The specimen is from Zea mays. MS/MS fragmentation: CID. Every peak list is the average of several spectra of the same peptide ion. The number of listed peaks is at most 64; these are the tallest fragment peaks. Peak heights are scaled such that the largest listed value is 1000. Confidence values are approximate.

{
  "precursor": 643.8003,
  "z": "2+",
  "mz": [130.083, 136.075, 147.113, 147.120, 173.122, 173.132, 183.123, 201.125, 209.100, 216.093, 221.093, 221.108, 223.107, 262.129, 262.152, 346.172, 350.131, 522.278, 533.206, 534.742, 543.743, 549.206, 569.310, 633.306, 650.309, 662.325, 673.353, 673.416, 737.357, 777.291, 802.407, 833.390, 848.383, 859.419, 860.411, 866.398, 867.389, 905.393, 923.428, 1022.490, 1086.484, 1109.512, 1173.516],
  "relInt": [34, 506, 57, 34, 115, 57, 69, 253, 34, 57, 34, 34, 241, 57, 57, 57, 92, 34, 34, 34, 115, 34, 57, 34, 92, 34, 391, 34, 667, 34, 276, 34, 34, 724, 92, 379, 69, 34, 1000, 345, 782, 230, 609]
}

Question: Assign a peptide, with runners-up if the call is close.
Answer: ISYGESQM[+15.9949]LDK
Confidence: confident
Other possibilities: none

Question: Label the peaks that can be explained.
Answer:
147.11 → y1 +K
650.31 → y5
737.36 → y6 +S
866.40 → y7 +E
923.43 → y8 +G
1086.48 → y9 +Y
543.74 → y9^2+
1173.52 → y10 +S
201.13 → b2 +IS
130.08 → y1-17
633.31 → y5-17
673.35 → y6-64
802.41 → y7-64
848.38 → y7-18
859.42 → y8-64
905.39 → y8-18
1022.49 → y9-64
534.74 → y9-18^2+
1109.51 → y10-64
346.17 → b3-18
173.13 → a2
221.09 → YG internal
350.13 → YGE internal
136.08 → Imm-Y
860.41 → y8-64 isotope
867.39 → y7 isotope

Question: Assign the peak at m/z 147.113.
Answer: m/z 147.113: y1, the last residue (K), charge 1+.

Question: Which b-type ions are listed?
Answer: b2.